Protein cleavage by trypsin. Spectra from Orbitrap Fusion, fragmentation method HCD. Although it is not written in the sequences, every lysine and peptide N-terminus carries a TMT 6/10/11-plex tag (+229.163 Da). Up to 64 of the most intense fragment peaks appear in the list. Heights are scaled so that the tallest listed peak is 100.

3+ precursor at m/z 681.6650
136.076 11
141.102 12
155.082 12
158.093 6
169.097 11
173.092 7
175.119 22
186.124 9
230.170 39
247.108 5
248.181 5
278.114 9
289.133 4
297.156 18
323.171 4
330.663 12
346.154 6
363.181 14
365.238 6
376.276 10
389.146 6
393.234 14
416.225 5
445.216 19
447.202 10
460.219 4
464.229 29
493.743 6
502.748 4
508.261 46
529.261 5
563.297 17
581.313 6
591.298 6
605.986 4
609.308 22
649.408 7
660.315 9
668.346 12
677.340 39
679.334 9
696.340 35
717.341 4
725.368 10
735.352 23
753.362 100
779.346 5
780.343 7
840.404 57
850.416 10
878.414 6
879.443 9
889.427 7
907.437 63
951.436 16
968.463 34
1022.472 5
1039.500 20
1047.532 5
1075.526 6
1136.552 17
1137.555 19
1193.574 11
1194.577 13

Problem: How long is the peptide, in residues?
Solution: 17 residues in total.

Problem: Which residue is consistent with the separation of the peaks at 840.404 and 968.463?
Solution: A gap of 128.059 fits glutamine (Q), residue mass 128.059.

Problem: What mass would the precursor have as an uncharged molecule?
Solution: It is 2041.973 Da, since (m/z − 1.00728) × 3 gives that value.

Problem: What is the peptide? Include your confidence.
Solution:
1. YDTSGPGPAQYNVTGMR (0.99)

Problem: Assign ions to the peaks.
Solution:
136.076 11 Y immonium
141.102 12 int PA-CO
155.082 12 int GP
158.093 6 y1-NH3
169.097 11 int PA
173.092 7 ?
175.119 22 y1
186.124 9 ?
230.170 39 whole tag
247.108 5 ?
248.181 5 ?
278.114 9 int YN
289.133 4 y2-NH3
297.156 18 int PAQ
323.171 4 int PGPA
330.663 12 y6-NH3^2
346.154 6 y3-NH3
363.181 14 y3
365.238 6 a1
376.276 10 ?
389.146 6 ?
393.234 14 b1
416.225 5 ?
445.216 19 ?
447.202 10 y4-NH3
460.219 4 int PAQY
464.229 29 y4
493.743 6 ?
502.748 4 ?
508.261 46 b2
529.261 5 ?
563.297 17 y5
581.313 6 a3
591.298 6 b3-H2O
605.986 4 ?
609.308 22 b3
649.408 7 ?
660.315 9 y6-NH3
668.346 12 a4
677.340 39 y6
679.334 9 ?
696.340 35 b4
717.341 4 ?
725.368 10 a5
735.352 23 b5-H2O
753.362 100 b5
779.346 5 ?
780.343 7 ?
840.404 57 y7
850.416 10 b6
878.414 6 ?
879.443 9 a7
889.427 7 b7-H2O
907.437 63 b7
951.436 16 y8-NH3
968.463 34 y8
1022.472 5 y9-NH3
1039.500 20 y9
1047.532 5 a9
1075.526 6 b9
1136.552 17 y10
1137.555 19 y10 13C
1193.574 11 y11
1194.577 13 y11 13C

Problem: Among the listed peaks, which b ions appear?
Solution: b1, b2, b3, b4, b5, b6, b7 and b9.

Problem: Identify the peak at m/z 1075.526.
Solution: That peak, m/z 1075.526, is b9: the first 9 residues (YDTSGPGPA), charge 1+.